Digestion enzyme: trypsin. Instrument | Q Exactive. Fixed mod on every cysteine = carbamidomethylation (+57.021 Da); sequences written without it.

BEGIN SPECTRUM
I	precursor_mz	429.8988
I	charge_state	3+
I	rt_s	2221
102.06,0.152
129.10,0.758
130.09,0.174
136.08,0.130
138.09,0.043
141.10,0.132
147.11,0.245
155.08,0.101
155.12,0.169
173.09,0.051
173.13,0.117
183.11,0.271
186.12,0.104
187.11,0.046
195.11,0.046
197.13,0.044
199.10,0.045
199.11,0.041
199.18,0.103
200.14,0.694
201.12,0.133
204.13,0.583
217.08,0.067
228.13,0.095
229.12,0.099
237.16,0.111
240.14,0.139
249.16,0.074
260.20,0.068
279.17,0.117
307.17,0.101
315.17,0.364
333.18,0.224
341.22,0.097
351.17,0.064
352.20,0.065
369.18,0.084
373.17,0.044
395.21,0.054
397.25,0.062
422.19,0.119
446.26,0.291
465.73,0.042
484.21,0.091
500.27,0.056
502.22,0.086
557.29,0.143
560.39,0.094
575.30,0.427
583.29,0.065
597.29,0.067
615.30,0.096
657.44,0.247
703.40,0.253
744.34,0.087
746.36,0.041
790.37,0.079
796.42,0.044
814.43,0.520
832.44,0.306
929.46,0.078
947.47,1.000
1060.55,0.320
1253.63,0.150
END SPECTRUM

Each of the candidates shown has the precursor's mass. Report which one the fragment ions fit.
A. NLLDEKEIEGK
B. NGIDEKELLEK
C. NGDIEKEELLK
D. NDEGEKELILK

Answer: A, NLLDEKEIEGK.

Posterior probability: 99%
Matched peaks:
y8	947.47
y1-H2O	129.10
a2	200.14
y2	204.13
y7-H2O	814.43
y5	575.30
y3-H2O	315.17
y9	1060.55
y7	832.44
y4	446.26
y6	703.40
y1	147.11
y3	333.18
y1-NH3	130.09
imm(E)	102.06
y5-H2O	557.29
internal-LD-CO	201.12
y2-H2O	186.12
internal-LD	229.12
b3	341.22
b2	228.13
internal-DEKE	502.22
y8-H2O	929.46
y6++	352.20
internal-EKEI	500.27
y2-NH3	187.11
internal-DEK	373.17
y8-NH3++	465.73